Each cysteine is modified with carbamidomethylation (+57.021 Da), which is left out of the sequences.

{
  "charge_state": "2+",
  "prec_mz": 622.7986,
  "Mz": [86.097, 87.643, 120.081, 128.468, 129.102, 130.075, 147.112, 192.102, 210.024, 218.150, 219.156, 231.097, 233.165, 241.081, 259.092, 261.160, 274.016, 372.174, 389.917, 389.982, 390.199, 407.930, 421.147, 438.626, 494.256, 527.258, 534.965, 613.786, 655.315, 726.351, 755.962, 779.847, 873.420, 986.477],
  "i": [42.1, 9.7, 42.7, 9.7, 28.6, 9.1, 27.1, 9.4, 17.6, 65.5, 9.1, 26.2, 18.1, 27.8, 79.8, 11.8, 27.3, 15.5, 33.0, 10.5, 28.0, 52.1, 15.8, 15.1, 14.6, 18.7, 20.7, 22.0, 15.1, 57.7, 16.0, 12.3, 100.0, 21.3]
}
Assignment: EEIFAQHGDAK
P(correct): 0.99
Runners-up: nothing close
Formula: C54H81N15O19
Precursor error: -0.5 ppm
Matched intensity: 66%
Bonds covered: 8 of 10
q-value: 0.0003
Protein: Small ribosomal subunit protein uS15 (rpsO, A5FJZ2)
Location: 9-19
Organism: Flavobacterium johnsoniae
Stretches of unproven order: G8-D9
Explained peaks: 86.097 -> immonium L/I; 120.081 -> immonium F; 129.102 -> y1-H2O+; 147.112 -> y1+; 218.150 -> y2+; 219.156 -> y2+ isotope; 231.097 -> a2+; 233.165 -> internal-IF-CO; 241.081 -> b2-H2O+; 259.092 -> b2+; 261.160 -> internal-IF; 372.174 -> b3+; 390.199 -> y4+; 527.258 -> y5+; 655.315 -> y6+; 726.351 -> y7+; 873.420 -> y8+

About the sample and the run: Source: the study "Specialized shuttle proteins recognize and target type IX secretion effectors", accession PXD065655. The origin of the sample is Flavobacterium johnsoniae. Recorded for this sample: strain: CJ1827 (streptomycin-resistant derivative of ATCC 17061); material: cell lysate; medium: Casitone Yeast Extract (CYE); extract: anti-GFP co-immunoprecipitation after DSSO cross-linking. Proteins were subjected to digestion with trypsin. Which instrument? Q Exactive Plus. Peaks come from MaxQuant's processed lists, in which most multiply charged fragments are given as 1+.